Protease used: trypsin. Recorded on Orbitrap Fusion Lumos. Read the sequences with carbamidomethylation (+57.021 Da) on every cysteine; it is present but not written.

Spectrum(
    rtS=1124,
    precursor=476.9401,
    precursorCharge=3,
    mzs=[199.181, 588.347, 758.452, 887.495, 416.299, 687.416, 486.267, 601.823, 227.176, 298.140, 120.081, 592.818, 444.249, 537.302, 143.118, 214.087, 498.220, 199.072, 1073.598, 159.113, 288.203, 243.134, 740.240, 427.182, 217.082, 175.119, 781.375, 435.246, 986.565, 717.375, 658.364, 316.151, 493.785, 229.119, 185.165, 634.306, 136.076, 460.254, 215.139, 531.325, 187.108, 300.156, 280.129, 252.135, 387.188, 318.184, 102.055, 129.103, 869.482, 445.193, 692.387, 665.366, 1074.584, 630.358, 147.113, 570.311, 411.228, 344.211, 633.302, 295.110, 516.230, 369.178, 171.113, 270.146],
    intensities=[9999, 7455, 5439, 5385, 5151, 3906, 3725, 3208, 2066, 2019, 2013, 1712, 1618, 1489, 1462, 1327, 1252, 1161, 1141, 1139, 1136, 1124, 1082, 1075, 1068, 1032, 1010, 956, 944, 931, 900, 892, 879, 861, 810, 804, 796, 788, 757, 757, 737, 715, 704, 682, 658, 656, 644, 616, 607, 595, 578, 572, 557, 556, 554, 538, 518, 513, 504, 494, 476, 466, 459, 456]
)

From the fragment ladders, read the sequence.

The precursor appears at m/z 476.9401 with charge 3+; its neutral mass is 1427.798 Da.

The y series is read from the C-terminus and starts from water plus a proton (19.018):
y1 147.113: +128.095 = K
y3 416.299: +269.186 = a gap, perhaps L/I + R
y4 531.325: +115.026 = D
y5 588.347: +57.022 = G
y6 687.416: +99.069 = V
y7 758.452: +71.036 = A
y8 887.495: +129.043 = E
y9 986.565: +99.070 = V
y10 1073.598: +87.033 = S
Delta mass, final y ion to intact peptide (MH+): 355.21 = residues left unassigned

Result: <gap 355.21>SVEAVGD<gap 269.186>K, incomplete where a mass is shown.

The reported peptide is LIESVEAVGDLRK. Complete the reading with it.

355.21: LIE, 355.211 by calculation
269.186: LR, 269.185 by calculation
Total: 1427.798 Da calculated, 1427.798 Da from the precursor.

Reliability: confident
Ion assignments: immonium E = 102.055; y1-18 = 129.103; int. AV-28 = 143.118; y1 = 147.113; int. SV-28 = 159.113; int. AV = 171.113; int. SV = 187.108; int. ES-18 = 199.072; a2 = 199.181; int. IE-28 = 215.139; int. ES = 217.082; b2 = 227.176; int. VE = 229.119; int. IE = 243.134; int. ESV-18 = 298.140; int. VEA = 300.156; int. ESV = 316.151; y6^2 = 344.211; int. SVEA = 387.188; y3 = 416.299; y8-18^2 = 435.246; y8^2 = 444.249; int. ESVE = 445.193; y9^2 = 493.785; y4 = 531.325; y10^2 = 537.302; y5 = 588.347; y11-18^2 = 592.818; y11^2 = 601.823; y12^2 = 658.364; y6 = 687.416; y7 = 758.452; y8-18 = 869.482; y8 = 887.495; y9 = 986.565; y10 = 1073.598